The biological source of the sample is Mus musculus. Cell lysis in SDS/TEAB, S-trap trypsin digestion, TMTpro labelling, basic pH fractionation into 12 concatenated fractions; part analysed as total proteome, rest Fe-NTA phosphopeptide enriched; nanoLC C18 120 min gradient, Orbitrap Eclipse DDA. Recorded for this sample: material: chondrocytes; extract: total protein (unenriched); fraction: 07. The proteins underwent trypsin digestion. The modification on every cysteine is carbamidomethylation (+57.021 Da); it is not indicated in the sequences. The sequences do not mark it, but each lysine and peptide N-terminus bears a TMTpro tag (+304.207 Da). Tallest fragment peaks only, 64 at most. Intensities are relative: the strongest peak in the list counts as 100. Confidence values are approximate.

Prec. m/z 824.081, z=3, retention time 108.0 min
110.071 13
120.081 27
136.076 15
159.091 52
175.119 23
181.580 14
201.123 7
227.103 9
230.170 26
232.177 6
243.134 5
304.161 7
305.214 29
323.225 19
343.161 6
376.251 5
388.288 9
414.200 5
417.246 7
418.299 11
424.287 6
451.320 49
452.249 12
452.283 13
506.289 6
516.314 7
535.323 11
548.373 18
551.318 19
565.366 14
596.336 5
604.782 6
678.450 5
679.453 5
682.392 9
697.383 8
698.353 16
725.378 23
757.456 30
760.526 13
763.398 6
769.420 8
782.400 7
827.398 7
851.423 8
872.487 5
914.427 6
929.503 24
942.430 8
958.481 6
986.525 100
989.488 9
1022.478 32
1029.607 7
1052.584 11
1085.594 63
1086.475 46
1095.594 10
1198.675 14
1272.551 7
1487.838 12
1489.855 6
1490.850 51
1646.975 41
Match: M[Oxidation]VM[Oxidation]ESGDWLVGGDLQVLER
Estimated confidence: high, 99%
Next best: nothing close
Mods: oxidation on M1 and oxidation on M3
Theoretical neutral mass: 2469.2204 Da
Share of listed intensity explained: 50%
Residues the ladder does not order: G6-D7, L14-Q15
Fragment ions: 159.091 is immonium W, 175.119 is y1, 243.134 is internal-LE, 304.161 is y2, 305.214 is intact tag, 343.161 is internal-GGDL, 414.200 is internal-GDLQ, 417.246 is y3, 452.249 is b1, 516.314 is y4, 551.318 is b2, 698.353 is b3, 757.456 is y6, 763.398 is b4-64, 827.398 is b4, 872.487 is y7, 914.427 is b5, 929.503 is y8, 986.525 is y9, 1022.478 is b7-64, 1085.594 is y10, 1086.475 is b7, 1198.675 is y11, 1272.551 is b8